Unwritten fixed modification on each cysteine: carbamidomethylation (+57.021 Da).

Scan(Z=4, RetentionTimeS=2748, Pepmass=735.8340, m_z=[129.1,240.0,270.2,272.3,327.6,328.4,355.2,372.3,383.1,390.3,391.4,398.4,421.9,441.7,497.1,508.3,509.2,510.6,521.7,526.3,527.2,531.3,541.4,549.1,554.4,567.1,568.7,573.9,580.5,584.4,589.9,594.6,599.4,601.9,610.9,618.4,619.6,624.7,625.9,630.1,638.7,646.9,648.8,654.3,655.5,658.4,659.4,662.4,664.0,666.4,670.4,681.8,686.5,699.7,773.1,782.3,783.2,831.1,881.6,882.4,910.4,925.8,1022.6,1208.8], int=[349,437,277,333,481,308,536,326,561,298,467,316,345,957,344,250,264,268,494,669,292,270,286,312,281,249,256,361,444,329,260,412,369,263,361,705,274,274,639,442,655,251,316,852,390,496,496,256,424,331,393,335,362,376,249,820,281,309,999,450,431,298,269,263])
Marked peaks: 390.3 (y3); 881.6 (y7); 521.7 (y12^3); 270.2 (b2); 398.4 (b3); 526.3 (b4); 654.3 (b5); 910.4 (b7); 129.1 (y1-H2O); 508.3 (b4-H2O); 509.2 (y4-H2O or b4-NH3); 782.3 (b6 or y12^2); 882.4 (y7 M+1)
Proposed peptides:
#1 LRQQQQQQDQPEQS(ph)EQPEQHQDK - 0.99
Calculated mass: 2939.2795 Da | Precursor mass error: +9.3 ppm | Matched intensity: 25% | Bond coverage: 8 of 22 | From protein: 26S proteasome regulatory subunit RPN10 (RPN10, P38886) | Position in protein: 246-268 | Protein's organism: Saccharomyces cerevisiae | Measured neutral mass: 2939.307 Da | Stretches of unproven order: L1-R2, Q8-P11, E12-Q16, P17-H20, Q21-K23

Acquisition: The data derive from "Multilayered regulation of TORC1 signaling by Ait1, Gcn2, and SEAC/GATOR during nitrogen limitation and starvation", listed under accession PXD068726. The sample under study is from Saccharomyces cerevisiae. Protease for the digest: trypsin. Which instrument? Orbitrap Fusion Lumos. Fragment masses are of low resolution, good to about 0.5 m/z.